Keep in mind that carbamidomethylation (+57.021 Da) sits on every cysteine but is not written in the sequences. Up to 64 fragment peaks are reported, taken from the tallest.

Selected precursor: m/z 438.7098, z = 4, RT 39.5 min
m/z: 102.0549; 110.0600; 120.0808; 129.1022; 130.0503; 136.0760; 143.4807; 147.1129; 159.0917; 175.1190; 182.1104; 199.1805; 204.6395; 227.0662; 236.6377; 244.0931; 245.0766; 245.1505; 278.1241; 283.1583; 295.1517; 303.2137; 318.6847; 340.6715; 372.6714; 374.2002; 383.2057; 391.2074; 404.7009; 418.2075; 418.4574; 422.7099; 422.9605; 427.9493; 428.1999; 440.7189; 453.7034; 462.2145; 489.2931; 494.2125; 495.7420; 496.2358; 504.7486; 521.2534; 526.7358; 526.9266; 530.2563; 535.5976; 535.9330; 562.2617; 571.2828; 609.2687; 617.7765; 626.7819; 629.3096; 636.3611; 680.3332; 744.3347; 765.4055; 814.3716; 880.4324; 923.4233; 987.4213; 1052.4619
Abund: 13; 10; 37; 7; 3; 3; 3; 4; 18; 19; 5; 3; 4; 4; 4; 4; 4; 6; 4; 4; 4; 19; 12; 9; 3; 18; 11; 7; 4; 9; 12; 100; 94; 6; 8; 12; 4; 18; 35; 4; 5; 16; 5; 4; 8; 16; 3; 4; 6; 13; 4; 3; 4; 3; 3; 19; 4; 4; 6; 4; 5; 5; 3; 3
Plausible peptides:
  [+26.0157]-M[+15.9949]GRIEDQDEFWKR | 80%
  other | 20%
Neutral mass: 1750.810 Da
What each peak is: 102.0549 E immonium | 120.0808 F immonium | 159.0917 W immonium | 175.1190 y1 | 227.0662 ED-H2O internal | 236.6377 y3-NH3(2+) | 244.0931 DQ internal | 245.0766 ED internal | 245.1505 y3(2+) | 303.2137 y2 | 318.6847 y4(2+) | 372.6714 b6(2+) | 374.2002 y5-H2O(2+) | 383.2057 y5(2+) | 422.7099 p-CH4SO(4+) | 422.9605 p-CH4SO(4+)+i | 440.7189 y6(2+) | 489.2931 y3 | 494.2125 b8(2+) | 495.7420 y7-H2O(2+) | 496.2358 y7-NH3(2+) | 504.7486 y7(2+) | 526.9266 y12(3+) | 562.2617 y8(2+) | 617.7765 y9-H2O(2+) | 626.7819 y9(2+) | 629.3096 b5 | 636.3611 y4 | 680.3332 b6-CH4SO | 744.3347 b6 | 765.4055 y5 | 880.4324 y6 | 923.4233 b8-CH4SO | 987.4213 b8 | 1052.4619 b9-CH4SO

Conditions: The sample was obtained from Caenorhabditis elegans. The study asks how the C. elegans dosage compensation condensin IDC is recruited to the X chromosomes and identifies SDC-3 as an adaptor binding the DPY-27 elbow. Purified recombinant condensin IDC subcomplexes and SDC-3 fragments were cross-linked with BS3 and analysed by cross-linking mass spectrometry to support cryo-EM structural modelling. Proteins were subjected to digestion with trypsin. The mass spectrometer was Orbitrap Ascend.